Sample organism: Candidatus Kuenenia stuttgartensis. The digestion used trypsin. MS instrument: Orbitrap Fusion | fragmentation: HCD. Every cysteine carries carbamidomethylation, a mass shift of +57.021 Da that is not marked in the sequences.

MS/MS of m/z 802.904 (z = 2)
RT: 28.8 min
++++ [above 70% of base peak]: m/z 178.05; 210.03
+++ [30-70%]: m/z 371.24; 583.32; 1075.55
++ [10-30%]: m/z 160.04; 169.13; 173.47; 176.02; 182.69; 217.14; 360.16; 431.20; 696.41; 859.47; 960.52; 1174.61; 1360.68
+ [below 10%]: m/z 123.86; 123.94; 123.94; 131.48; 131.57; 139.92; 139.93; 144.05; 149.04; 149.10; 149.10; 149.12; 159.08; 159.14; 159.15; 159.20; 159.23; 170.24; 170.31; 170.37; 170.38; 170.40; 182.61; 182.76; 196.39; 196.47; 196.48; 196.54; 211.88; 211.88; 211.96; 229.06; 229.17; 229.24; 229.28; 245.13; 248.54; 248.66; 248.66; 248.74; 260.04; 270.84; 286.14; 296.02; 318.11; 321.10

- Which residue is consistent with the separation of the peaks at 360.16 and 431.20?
  The distance between the peaks is 71.04, which fits the residue mass of alanine (A), 71.04.

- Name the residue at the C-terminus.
  That is arginine (R).

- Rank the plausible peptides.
  LMDAVDTYIPDPVR
Probability correct: 99%

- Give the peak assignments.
  217.14 [a2+]; 245.13 [b2+]; 286.14 [int(DAV)]; 318.11 [int(MDA)]; 360.16 [b3+]; 371.24 [y3+]; 431.20 [b4+]; 583.32 [y5+]; 696.41 [y6+]; 859.47 [y7+]; 960.52 [y8+]; 1075.55 [y9+]; 1174.61 [y10+]; 1360.68 [y12+]

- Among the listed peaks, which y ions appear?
  y3, y5, y6, y7, y8, y9, y10 and y12.

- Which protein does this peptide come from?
  Elongation factor Tu (tufA, Q1Q123, Kuenenia stuttgartiensis), residues 197 to 210.